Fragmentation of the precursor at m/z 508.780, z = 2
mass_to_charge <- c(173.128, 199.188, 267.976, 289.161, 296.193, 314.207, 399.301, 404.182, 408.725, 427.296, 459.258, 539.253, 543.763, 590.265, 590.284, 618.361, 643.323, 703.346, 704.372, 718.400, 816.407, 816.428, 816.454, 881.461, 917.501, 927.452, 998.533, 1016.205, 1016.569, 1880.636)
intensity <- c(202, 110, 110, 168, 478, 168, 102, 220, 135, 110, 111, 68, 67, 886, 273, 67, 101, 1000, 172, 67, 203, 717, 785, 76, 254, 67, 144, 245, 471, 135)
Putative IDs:
* VTLLWDNR | 0.99
Explained intensity: 56%; Backbone bonds with an ion: 6 of 7; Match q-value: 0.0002; From protein: Protein phosphatase 1 regulatory subunit 16A (D915_004927, A0A4E0RAZ6); Protein's organism: Fasciola hepatica; Precursor neutral mass: 1015.545 Da; Order not fixed by the main ion series: N7-R8
Assignments: 173.128: a2, 289.161: y2, 296.193: b3-H2O, 314.207: b3, 404.182: y3, 408.725: y6(2+), 427.296: b4, 590.265: y4, 703.346: y5, 816.428: y6, 917.501: y7

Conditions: The specimen is from Fasciola hepatica. The sample: material: extracellular vesicles from excretory-secretory products; time: adult stage, 5 h culture; extract: gravity flow dialysis isolation. Digest: trypsin.